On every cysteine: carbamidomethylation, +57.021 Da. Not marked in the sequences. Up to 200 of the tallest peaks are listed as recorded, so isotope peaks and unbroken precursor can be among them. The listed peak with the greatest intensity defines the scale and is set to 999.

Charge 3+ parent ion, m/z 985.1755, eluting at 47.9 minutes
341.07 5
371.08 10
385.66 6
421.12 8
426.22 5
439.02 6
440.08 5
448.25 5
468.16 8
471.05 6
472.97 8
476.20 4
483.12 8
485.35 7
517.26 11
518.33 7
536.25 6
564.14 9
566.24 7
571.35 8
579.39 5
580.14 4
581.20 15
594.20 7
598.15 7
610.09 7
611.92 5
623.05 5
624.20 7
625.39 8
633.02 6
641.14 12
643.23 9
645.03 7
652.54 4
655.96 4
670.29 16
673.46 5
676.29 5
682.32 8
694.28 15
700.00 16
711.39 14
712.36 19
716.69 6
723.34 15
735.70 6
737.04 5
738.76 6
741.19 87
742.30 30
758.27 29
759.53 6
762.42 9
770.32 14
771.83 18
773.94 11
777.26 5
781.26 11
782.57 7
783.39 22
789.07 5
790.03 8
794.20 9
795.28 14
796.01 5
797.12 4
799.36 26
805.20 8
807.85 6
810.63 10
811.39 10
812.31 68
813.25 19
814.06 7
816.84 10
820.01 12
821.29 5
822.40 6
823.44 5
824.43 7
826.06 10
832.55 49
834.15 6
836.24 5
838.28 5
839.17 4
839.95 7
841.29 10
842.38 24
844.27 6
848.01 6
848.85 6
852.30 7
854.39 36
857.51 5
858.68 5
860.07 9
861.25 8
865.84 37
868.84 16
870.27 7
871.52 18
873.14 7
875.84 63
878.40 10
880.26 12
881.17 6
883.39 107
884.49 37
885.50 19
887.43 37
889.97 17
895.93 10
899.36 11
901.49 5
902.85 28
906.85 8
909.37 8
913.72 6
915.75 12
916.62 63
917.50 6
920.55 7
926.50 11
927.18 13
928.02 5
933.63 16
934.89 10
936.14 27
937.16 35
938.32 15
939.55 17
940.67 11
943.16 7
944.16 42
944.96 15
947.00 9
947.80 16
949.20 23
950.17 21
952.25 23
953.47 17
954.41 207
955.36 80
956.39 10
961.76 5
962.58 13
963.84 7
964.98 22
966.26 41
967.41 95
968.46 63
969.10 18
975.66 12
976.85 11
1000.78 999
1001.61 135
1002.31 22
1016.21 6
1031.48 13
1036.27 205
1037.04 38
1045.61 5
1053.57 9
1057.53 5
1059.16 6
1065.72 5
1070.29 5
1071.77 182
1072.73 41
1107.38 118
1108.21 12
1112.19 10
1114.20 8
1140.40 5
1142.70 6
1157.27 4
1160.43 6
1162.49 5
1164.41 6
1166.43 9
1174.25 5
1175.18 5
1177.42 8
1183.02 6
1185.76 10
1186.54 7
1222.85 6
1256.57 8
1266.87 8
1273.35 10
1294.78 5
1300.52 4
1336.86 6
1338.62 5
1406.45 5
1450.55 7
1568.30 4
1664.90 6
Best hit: [Acetyl]-AESPENAAAAPAPAPPAAAAPAPAPKPSPPAR (confidence 0.90)
Theoretical neutral mass: 2952.5094 Da
Error: -1.6 ppm
Share of listed intensity explained: 49%
Bond coverage: 6 of 31
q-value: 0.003
Labelled peaks: 741.19 is b7, 742.30 is b7 isotope, 812.31 is b8, 813.25 is b8 isotope, 883.39 is b9, 884.49 is b9 isotope, 916.62 is y20++, 952.25 is y21++, 954.41 is b10, 955.36 is b10 isotope, 1000.78 is y22++, 1036.27 is y23++, 1071.77 is y24++, 1107.38 is y25++

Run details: Digestion was done with trypsin. For these spectra the fragmentation method was CID. Expect fragment mass errors of up to 0.5 m/z.